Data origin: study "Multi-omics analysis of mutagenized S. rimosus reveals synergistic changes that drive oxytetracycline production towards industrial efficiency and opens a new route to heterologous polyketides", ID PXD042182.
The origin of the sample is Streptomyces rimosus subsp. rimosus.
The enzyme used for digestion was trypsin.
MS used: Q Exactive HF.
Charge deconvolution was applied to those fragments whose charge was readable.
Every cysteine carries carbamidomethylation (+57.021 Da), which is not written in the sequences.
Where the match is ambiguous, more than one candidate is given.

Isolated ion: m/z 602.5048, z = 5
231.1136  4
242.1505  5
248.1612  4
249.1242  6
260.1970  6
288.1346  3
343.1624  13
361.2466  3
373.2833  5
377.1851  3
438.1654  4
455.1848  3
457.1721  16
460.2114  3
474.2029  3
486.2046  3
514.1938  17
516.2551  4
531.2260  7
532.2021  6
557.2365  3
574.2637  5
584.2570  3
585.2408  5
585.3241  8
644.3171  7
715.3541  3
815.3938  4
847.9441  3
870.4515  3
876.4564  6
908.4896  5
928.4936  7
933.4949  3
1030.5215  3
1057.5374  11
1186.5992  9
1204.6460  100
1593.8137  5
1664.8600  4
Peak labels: {"1030.5215": "y10", "1593.8137": "y15", "1664.8600": "y16", "876.4564": "y17^2", "516.2551": "b6", "644.3171": "b7", "715.3541": "b8"}
Proposed peptide: RGSGSAQATQEALSALEAHIATHGDGFLRG
Match confidence: 60%
Neutral mass: 3007.488 Da